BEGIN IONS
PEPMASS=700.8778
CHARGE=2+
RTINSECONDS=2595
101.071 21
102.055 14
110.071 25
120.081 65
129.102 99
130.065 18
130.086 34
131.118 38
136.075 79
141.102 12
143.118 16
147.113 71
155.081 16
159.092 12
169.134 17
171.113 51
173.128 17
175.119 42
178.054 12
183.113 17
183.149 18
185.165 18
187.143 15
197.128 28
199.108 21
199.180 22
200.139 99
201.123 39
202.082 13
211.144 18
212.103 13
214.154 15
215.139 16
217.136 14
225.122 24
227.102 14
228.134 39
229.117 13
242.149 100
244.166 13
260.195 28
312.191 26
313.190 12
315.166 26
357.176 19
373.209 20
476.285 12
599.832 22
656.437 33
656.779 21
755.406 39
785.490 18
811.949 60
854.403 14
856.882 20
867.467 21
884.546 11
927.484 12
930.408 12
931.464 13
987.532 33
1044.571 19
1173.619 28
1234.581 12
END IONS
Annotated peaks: 147.11 [y1 +K] | 260.20 [y2 +I] | 656.44 [y6] | 884.55 [y8 +VE] | 1044.57 [y9 +C(cam)] | 1173.62 [y10 +E] | 228.13 [b2 +NI] | 357.18 [b3 +E] | 129.10 [y1-H2O] | 130.09 [y1-NH3] | 200.14 [a2] | 102.06 [imm E]
Candidate sequences:
1. NIEC(cam)VEPVVTIK (0.99)
Modified residues: carbamidomethylation on C4
Theoretical neutral mass: 1399.7381 Da
Share of listed intensity explained: 28%
Backbone bonds with an ion: 6 of 11
Precursor neutral mass: 1399.741 Da

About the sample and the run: Protease used: trypsin.